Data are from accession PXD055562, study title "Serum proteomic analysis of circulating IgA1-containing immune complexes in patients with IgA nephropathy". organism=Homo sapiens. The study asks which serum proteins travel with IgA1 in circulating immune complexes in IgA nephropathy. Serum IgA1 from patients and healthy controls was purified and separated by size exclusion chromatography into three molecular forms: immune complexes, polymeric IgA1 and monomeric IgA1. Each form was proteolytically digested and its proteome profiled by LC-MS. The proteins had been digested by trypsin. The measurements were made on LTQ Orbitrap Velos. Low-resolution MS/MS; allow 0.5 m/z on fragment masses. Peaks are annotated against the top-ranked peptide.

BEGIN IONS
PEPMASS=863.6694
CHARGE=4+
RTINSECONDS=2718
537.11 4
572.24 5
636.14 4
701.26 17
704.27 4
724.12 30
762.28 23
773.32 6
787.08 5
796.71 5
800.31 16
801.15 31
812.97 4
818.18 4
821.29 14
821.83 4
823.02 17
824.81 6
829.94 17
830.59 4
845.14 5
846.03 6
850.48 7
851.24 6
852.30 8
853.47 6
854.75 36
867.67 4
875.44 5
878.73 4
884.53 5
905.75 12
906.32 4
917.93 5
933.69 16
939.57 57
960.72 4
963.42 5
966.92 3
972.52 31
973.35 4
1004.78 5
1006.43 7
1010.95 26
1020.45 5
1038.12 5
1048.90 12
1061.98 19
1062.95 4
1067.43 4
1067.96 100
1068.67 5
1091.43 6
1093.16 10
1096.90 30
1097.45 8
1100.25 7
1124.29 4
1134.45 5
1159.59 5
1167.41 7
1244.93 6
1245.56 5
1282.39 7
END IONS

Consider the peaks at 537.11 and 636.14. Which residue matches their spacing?
Between the peaks lies a gap of 99.03, matching valine (V), for which the residue mass is 99.07.

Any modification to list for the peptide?
No, none.

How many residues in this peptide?
30 residues.

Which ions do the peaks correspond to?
{"572.24": "y4", "701.26": "y5 +E", "800.31": "y6 +V", "963.42": "y7 +Y", "1020.45": "y8 +G", "1134.45": "y9 +N", "821.29": "y14++", "762.28": "y19+++", "801.15": "y20+++ +D", "829.94": "y21+++ +S", "939.57": "y24+++ +TDI", "972.52": "y25+++ +V", "1010.95": "y26+++ +D", "1048.90": "y27+++ +N", "1096.90": "y29+++ +SG", "537.11": "b5", "636.14": "b6 +V", "852.30": "b8 +TD", "1167.41": "b11 +ISD", "1282.39": "b12 +D", "1067.43": "b19++", "1159.59": "b21++ +IA", "1093.16": "b29+++", "724.12": "y18+++ or y12++", "905.75": "b16++ or y23+++"}

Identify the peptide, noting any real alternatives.
YSGNDVTDISDDRFPKPPEIANGYVEHLFR (99%)

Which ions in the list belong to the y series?
y4, y5, y6, y7, y8, y9, y14, y19, y20, y21, y24, y25, y26, y27 and y29.